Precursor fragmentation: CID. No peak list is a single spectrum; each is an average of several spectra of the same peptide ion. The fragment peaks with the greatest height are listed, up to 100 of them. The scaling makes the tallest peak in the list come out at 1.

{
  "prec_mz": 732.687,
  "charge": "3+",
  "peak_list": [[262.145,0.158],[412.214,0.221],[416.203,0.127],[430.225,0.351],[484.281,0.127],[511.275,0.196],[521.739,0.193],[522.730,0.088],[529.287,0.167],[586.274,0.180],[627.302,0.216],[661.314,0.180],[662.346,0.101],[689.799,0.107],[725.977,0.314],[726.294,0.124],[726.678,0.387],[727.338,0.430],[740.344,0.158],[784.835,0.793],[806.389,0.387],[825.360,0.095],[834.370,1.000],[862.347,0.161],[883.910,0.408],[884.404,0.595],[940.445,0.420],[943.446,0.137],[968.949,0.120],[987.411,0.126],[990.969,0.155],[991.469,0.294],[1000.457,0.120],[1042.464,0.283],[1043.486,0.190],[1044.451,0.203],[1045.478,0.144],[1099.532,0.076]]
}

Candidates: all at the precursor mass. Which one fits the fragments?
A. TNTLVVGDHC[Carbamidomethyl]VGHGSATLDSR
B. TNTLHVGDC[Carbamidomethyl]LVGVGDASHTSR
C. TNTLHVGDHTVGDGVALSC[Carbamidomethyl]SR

Option A: TNTLVVGDHC[Carbamidomethyl]VGHGSATLDSR.

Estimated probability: 0.99
Peak annotations: 262.15 y2; 412.21 b4-H2O; 430.23 b4; 511.28 b5-H2O; 529.29 b5; 627.30 y18+++; 662.35 y6; 689.80 y13-H2O++; 726.68 p-H2O+++; 784.84 y15++; 806.39 y8; 825.36 y16-H2O++; 834.37 y16++; 883.91 y17++; 884.40 y17++ iso1; 940.45 y18++; 943.45 y9; 990.97 y19++; 991.47 y19++ iso1; 1000.46 y10; 1099.53 y11